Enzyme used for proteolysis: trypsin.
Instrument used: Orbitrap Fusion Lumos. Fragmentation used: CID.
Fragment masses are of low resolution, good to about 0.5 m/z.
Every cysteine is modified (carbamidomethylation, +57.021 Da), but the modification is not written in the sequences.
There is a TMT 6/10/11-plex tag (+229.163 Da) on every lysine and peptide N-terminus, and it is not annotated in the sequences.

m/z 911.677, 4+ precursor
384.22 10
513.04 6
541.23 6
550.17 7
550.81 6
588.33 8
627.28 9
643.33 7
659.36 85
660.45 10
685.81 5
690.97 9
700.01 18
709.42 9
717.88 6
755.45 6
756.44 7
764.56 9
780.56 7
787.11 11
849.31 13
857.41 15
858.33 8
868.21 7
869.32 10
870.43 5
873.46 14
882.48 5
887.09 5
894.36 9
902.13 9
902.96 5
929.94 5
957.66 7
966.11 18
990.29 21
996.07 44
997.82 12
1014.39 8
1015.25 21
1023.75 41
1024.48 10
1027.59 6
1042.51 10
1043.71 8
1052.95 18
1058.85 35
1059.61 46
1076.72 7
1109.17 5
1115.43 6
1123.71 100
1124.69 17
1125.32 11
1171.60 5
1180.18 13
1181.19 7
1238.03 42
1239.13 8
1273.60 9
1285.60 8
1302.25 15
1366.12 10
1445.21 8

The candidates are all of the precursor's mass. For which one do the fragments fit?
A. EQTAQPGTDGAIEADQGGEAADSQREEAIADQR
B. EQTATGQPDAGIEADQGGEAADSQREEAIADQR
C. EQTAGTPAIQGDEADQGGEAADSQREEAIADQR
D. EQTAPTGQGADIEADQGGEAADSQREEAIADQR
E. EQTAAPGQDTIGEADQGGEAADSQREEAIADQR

D
Matching the b and y ions to the spectrum gives 18 for A, 18 for B, 17 for C, 23 for D and 13 for E.

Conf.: 0.99
What each peak is: 709.42: y12++, 780.56: y14++, 873.46: y16++, 902.13: y17++, 966.11: y18++, 1023.75: y19++, 1058.85: y20++, 1123.71: y21++, 1180.18: y22++, 787.11: y22+++, 1238.03: y23++, 849.31: y24+++, 868.21: y25+++, 929.94: y27+++, 996.07: y29+++, 588.33: b3, 659.36: b4, 756.44: b5, 857.41: b6, 1042.51: b8, 1285.60: b11, 700.01: b12++, 764.56: b13++, 1024.48: b8-H2O, 660.45: b4 M+1, 858.33: b6 M+1